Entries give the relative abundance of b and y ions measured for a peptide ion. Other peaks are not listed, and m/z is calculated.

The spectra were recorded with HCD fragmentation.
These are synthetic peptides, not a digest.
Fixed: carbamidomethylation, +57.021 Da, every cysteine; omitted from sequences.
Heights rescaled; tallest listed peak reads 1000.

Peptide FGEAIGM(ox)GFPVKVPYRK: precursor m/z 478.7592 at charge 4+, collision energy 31
```text
147.113: 240 (y1)
205.097: 190 (b2)
282.169: 140 (y4^2+)
329.543: 80 (y8^3+)
334.140: 160 (b3)
395.750: 70 (y6^2+)
405.177: 270 (b4)
445.285: 60 (y7^2+)
466.277: 60 (y3)
493.811: 1000 (y8^2+)
518.261: 60 (b5)
563.330: 960 (y4)
567.345: 110 (y9^2+)
575.282: 200 (b6)
595.856: 410 (y10^2+)
662.398: 340 (y5)
669.374: 90 (y11^2+)
697.884: 520 (y12^2+)
754.426: 90 (y13^2+)
779.339: 70 (b8)
789.945: 90 (y14^2+)
790.493: 310 (y6)
889.562: 60 (y7)
986.615: 180 (y8)
```

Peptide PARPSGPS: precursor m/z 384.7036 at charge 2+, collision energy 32
```text
169.097: 40 (b2)
203.103: 250 (y2)
255.145: 20 (b5^2+)
260.124: 30 (y3)
283.656: 70 (b6^2+)
325.198: 130 (b3)
332.182: 30 (b7^2+)
444.209: 70 (y5)
509.283: 70 (b5)
566.305: 1000 (b6)
600.310: 130 (y6)
671.347: 560 (y7)
```

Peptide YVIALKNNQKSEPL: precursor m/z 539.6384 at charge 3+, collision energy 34
```text
132.102: 44 (y1)
229.155: 1000 (y2)
263.139: 300 (b2)
376.223: 33 (b3)
447.260: 22 (b4)
529.285: 100 (y9^2+)
573.324: 44 (y5)
585.828: 78 (y10^2+)
621.346: 111 (y11^2+)
677.888: 144 (y12^2+)
727.422: 33 (y13^2+)
815.426: 22 (y7)
929.469: 78 (y8)
1057.564: 44 (y9)
1170.648: 11 (y10)
```

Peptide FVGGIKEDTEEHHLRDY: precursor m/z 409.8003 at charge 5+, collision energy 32
```text
182.081: 370 (y1)
247.144: 300 (b2)
280.809: 20 (y6^3+)
297.108: 80 (y2)
304.166: 50 (b3)
352.180: 500 (y5^2+)
361.187: 90 (b4)
420.709: 670 (y6^2+)
453.209: 360 (y3)
485.230: 230 (y7^2+)
524.574: 340 (y12^3+)
549.752: 230 (y8^2+)
562.269: 50 (y13^3+)
566.293: 750 (y4)
581.276: 90 (y14^3+)
600.276: 1000 (y9^2+)
603.288: 40 (b11^2+)
657.789: 180 (y10^2+)
703.352: 940 (y5)
722.310: 320 (y11^2+)
786.358: 200 (y12^2+)
840.411: 140 (y6)
846.436: 30 (b8)
969.454: 40 (y7)
1098.496: 30 (y8)
```

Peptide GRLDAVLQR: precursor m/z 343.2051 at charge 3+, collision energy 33
```text
175.119: 350 (y1)
208.634: 20 (y3^2+)
214.130: 70 (b2)
303.178: 310 (y2)
327.214: 30 (b3)
416.262: 730 (y3)
442.241: 1000 (b4)
513.278: 530 (b5)
515.330: 50 (y4)
586.367: 10 (y5)
612.346: 90 (b6)
```

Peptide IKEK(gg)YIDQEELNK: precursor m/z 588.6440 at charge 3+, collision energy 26
```text
147.113: 120 (y1)
242.186: 140 (b2)
261.156: 170 (y2)
374.240: 140 (y3)
388.719: 230 (b5^2+)
438.209: 80 (y7^2+)
445.261: 190 (b6^2+)
502.774: 210 (b7^2+)
503.282: 420 (y4)
566.803: 130 (b8^2+)
613.367: 110 (b4)
631.325: 90 (b9^2+)
632.325: 400 (y5)
697.352: 80 (y10^2+)
760.384: 390 (y6)
761.873: 160 (y11^2+)
776.430: 500 (b5)
825.920: 230 (y12^2+)
875.411: 1000 (y7)
889.514: 210 (b6)
988.495: 170 (y8)
1151.558: 90 (y9)
```

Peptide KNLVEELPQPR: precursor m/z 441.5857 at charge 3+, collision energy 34
```text
175.119: 70 (y1)
243.145: 20 (b2)
249.145: 310 (y4^2+)
272.172: 210 (y2)
356.229: 40 (b3)
400.230: 80 (y3)
455.298: 60 (b4)
497.283: 1000 (y4)
584.340: 90 (b5)
610.367: 40 (y5)
713.383: 190 (b6)
739.410: 20 (y6)
826.467: 20 (b7)
```

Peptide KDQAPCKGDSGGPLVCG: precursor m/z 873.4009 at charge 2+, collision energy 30
```text
236.070: 600 (y2)
244.129: 170 (b2)
335.138: 260 (y3)
372.188: 120 (b3)
443.225: 560 (b4)
540.278: 30 (b5)
545.275: 150 (y5)
601.267: 70 (b12^2+)
602.297: 40 (y6)
649.793: 200 (b13^2+)
652.292: 20 (y13^2+)
659.318: 20 (y7)
700.308: 90 (b6)
706.335: 910 (b14^2+)
746.350: 50 (y8)
755.870: 1000 (b15^2+)
828.403: 150 (b7)
835.885: 210 (b16^2+)
885.425: 40 (b8)
918.399: 30 (y10)
1000.452: 140 (b9)
1046.494: 30 (y11)
1087.484: 60 (b10)
1144.505: 60 (b11)
1201.527: 160 (b12)
1206.524: 20 (y12)
1303.577: 210 (y13)
1374.614: 30 (y14)
1411.663: 90 (b14)
1510.732: 60 (b15)
```

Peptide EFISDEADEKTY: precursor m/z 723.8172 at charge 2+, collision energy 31
```text
182.081: 210 (y1)
277.118: 1000 (b2)
283.129: 200 (y2)
390.202: 70 (b3)
411.224: 300 (y3)
477.234: 30 (b4)
540.266: 180 (y4)
585.762: 10 (y10^2+)
592.261: 20 (b5)
655.293: 120 (y5)
726.330: 160 (y6)
792.341: 10 (b7)
855.373: 120 (y7)
970.400: 150 (y8)
1057.432: 480 (y9)
1170.516: 160 (y10)
1265.553: 10 (b11)
```

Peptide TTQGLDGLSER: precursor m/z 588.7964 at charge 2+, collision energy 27
```text
203.103: 180 (b2)
304.162: 50 (y2)
331.161: 30 (b3)
388.183: 70 (b4)
391.194: 180 (y3)
487.749: 280 (y9^2+)
501.267: 20 (b5)
504.278: 50 (y4)
538.273: 80 (y10^2+)
561.299: 360 (y5)
676.326: 530 (y6)
789.410: 190 (y7)
846.432: 1000 (y8)
974.490: 670 (y9)
1075.538: 20 (y10)
```

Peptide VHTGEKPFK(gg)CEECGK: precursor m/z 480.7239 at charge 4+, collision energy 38
```text
147.113: 170 (y1)
204.134: 420 (y2)
237.135: 1000 (b2)
338.182: 180 (b3)
364.165: 580 (y3)
493.208: 330 (y4)
524.246: 190 (b5)
622.250: 170 (y5)
634.774: 100 (y9^2+)
652.341: 90 (b6)
782.281: 320 (y6)
1268.540: 70 (y9)
```

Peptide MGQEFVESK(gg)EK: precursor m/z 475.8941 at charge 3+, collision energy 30
```text
147.113: 70 (y1)
189.069: 30 (b2)
276.155: 120 (y2)
303.166: 30 (y4^2+)
317.128: 210 (b3)
446.170: 350 (b4)
518.293: 180 (y3)
593.239: 370 (b5)
605.325: 820 (y4)
647.817: 30 (y10^2+)
692.307: 80 (b6)
734.368: 1000 (y5)
833.436: 220 (y6)
980.505: 110 (y7)
1109.547: 50 (y8)
```